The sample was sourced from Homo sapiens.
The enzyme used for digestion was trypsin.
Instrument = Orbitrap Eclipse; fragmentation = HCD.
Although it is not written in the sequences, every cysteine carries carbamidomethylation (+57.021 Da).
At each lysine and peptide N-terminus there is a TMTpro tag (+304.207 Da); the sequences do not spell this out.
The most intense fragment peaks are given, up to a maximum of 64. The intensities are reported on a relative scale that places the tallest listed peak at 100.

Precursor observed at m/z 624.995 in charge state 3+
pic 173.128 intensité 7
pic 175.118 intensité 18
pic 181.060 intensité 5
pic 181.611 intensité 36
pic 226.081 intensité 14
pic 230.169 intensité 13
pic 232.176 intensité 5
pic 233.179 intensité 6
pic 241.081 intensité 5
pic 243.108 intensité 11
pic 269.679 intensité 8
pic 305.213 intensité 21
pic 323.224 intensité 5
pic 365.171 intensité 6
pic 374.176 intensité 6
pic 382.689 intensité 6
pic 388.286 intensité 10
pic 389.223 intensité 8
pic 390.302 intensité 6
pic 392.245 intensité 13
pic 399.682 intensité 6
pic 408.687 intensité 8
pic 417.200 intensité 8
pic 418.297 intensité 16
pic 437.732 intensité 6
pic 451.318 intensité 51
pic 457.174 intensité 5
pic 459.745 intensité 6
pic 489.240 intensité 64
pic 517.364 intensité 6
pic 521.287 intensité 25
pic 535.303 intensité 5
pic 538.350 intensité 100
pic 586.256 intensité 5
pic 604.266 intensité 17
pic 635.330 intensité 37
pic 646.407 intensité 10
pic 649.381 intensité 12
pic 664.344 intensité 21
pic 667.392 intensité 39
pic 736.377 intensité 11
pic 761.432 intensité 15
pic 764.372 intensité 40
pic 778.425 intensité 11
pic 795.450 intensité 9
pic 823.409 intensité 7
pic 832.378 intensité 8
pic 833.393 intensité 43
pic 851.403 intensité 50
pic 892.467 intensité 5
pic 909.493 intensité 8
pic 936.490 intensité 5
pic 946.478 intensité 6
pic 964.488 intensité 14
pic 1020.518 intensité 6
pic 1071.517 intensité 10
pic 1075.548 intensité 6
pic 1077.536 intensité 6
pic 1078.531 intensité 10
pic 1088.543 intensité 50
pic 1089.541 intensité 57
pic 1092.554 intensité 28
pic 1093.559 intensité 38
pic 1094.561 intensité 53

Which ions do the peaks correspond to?
m/z 538.350: y(2)
m/z 451.318: y(1)
m/z 851.403: b(5)
m/z 833.393: b(5)-H2O
m/z 764.372: b(4)
m/z 667.392: y(3)
m/z 635.330: b(3)
m/z 521.287: b(2)
m/z 305.213: tag ion
m/z 964.488: b(6)
m/z 392.245: b(1)
m/z 649.381: y(3)-H2O
m/z 778.425: y(4)-NH3
m/z 243.108: internal-NQ
m/z 736.377: a(4)
m/z 1078.531: b(7)
m/z 795.450: y(4)
m/z 909.493: y(5)
m/z 389.223: y(4)-H2O++
m/z 269.679: y(2)++
m/z 823.409: a(5)
m/z 946.478: b(6)-H2O
m/z 892.467: y(5)-NH3
m/z 936.490: a(6)

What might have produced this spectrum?
#1 SENESLNQESK (prob. 99%)

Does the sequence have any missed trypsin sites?
No missed cleavages.

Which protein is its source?
Actin-histidine N-methyltransferase (SETD3, Q86TU7), residues 565 to 575.